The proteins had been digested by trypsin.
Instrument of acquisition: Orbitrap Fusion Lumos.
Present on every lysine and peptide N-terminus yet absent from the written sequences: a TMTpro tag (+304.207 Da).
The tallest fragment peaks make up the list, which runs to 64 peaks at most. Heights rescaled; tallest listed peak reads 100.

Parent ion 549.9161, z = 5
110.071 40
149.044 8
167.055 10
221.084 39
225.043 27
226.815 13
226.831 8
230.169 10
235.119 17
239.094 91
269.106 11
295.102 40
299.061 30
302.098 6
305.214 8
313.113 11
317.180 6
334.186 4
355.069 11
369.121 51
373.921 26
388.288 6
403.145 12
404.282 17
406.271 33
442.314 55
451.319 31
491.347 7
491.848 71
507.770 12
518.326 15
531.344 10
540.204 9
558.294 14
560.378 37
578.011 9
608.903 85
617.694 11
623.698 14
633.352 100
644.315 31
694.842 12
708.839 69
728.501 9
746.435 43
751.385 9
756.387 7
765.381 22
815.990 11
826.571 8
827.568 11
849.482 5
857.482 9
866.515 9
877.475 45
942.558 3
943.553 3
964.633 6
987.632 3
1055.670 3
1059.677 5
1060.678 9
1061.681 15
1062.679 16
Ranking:
1. VNDIMHTGDEIPHVKK, probability 0.99
PTMs: only the fixed ones
Molecular formula: C103[13C]21H204N26[15N]6O34S
Theoretical neutral mass: 2744.5465 Da
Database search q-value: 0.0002
Neutral mass: 2744.544 Da
Stretches of unproven order: G8-D9
Peak identities: 633.352 = b3 | 608.903 = y5(2+) | 491.848 = y3(2+) | 708.839 = b10(2+) | 442.314 = y2(2+) | 877.475 = b5 | 746.435 = b4 | 110.071 = imm H | 560.378 = y4(2+) | 406.271 = y5(3+) | 451.319 = y1 | 644.315 = b9(2+) | 373.921 = y4(3+) | 765.381 = b11(2+) | 404.282 = b1 | 235.119 = internal PH | 518.326 = b2 | 558.294 = b7(2+) | 623.698 = y11(3+) | 507.770 = b6(2+) | 403.145 = internal TGDE | 815.990 = y9(2+) | 269.106 = internal MH | 578.011 = y10(3+) | 866.515 = y10(2+) | 305.214 = cleaved tag | 302.098 = internal GDE | 849.482 = a5 | 334.186 = internal PHV